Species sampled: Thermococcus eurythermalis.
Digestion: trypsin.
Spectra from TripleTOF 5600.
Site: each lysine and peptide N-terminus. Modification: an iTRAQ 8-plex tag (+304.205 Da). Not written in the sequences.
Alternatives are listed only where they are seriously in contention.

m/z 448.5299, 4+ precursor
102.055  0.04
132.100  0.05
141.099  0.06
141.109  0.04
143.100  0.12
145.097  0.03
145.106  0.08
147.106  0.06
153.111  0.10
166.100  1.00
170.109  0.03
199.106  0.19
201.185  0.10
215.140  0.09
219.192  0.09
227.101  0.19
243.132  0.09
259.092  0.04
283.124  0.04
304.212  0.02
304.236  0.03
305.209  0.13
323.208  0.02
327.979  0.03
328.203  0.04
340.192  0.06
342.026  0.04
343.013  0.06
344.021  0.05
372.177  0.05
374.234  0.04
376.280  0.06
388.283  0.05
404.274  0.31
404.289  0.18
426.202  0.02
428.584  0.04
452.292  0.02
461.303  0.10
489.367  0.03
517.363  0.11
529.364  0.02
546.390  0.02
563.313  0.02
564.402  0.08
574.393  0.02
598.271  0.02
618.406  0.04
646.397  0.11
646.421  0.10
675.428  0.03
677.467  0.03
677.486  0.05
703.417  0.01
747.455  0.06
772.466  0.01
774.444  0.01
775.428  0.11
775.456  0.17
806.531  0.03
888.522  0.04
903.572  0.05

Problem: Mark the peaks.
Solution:
immonium E 102.055
y1+ 132.100
intact tag 305.209
LEE internal 372.177
a1+ 376.280
b1+ 404.274
y5++ 452.292
a2+ 489.367
b2+ 517.363
y2-H2O+ 546.390
y2+ 564.402
a3+ 618.406
b3+ 646.397
ELK internal 675.428
y3+ 677.486
a4+ 747.455
b4+ 775.456
y4+ 806.531
b5+ 888.522
y5+ 903.572

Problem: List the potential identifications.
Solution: VLEEIPELKL - confident, 99%

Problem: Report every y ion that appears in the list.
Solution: y1, y2, y3, y4 and y5.

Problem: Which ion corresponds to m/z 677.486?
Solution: The m/z 677.486 peak is y3+, meaning the last 3 residues (LKL), charge 1+.

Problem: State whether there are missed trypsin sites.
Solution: 1 skipped, after K9.

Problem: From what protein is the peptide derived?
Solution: Peptidase M42 (TEU_11085, A0A097QWK7), residues 339 to 348.